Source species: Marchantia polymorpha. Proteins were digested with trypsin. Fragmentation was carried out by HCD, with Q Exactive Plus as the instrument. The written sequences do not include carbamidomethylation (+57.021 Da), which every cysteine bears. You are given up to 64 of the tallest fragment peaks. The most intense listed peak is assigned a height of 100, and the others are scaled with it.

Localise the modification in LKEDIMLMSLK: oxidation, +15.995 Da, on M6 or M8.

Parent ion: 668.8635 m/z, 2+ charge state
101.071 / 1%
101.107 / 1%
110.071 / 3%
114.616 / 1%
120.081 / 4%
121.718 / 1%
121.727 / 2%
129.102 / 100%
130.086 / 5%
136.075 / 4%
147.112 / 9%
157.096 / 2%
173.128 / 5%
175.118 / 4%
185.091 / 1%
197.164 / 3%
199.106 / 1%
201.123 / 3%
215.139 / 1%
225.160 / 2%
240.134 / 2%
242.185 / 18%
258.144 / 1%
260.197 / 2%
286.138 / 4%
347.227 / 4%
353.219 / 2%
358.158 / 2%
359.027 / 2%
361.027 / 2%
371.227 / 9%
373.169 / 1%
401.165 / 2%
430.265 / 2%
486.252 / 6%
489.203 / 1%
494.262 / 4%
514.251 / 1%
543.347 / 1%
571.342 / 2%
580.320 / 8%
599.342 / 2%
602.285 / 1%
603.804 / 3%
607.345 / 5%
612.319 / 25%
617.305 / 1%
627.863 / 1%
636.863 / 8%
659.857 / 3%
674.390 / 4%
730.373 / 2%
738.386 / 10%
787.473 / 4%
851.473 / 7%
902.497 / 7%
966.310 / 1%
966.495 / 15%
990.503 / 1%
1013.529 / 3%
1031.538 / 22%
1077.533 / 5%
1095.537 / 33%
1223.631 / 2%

Modification at M8 explains y4 at 494.262, y5 at 607.345 and b6 at 730.373; modification at M6 does not. M8 bears the modification, and the peptide is LKEDIMLM[Oxidation]SLK.

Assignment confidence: very strong
Peak labels: 101.11 = Imm-K, 129.10 = y1-H2O, 130.09 = y1-NH3, 147.11 = y1, 173.13 = int(SL-CO), 201.12 = int(SL), 225.16 = b2-NH3, 240.13 = int(KE-H2O), 242.19 = b2, 258.14 = int(KE), 260.20 = y2, 347.23 = y3, 353.22 = b3-H2O, 358.16 = int(EDI), 371.23 = b3, 373.17 = int(KED), 430.27 = y4-CH4SO, 486.25 = b4, 489.20 = int(EDIM), 494.26 = y4, 543.35 = y5-CH4SO, 571.34 = a5, 580.32 = y10-CH4SO 2+, 599.34 = b5, 603.80 = y10-NH3 2+, 607.35 = y5, 612.32 = y10 2+, 636.86 = parent-CH4SO 2+, 659.86 = parent-H2O 2+, 674.39 = y6-CH4SO, 730.37 = b6, 738.39 = y6, 787.47 = y7-CH4SO, 851.47 = y7, 902.50 = y8-CH4SO, 966.50 = y8, 990.50 = b8, 1013.53 = b9-CH4SO, 1031.54 = y9-CH4SO, 1077.53 = b9, 1095.54 = y9, 1223.63 = y10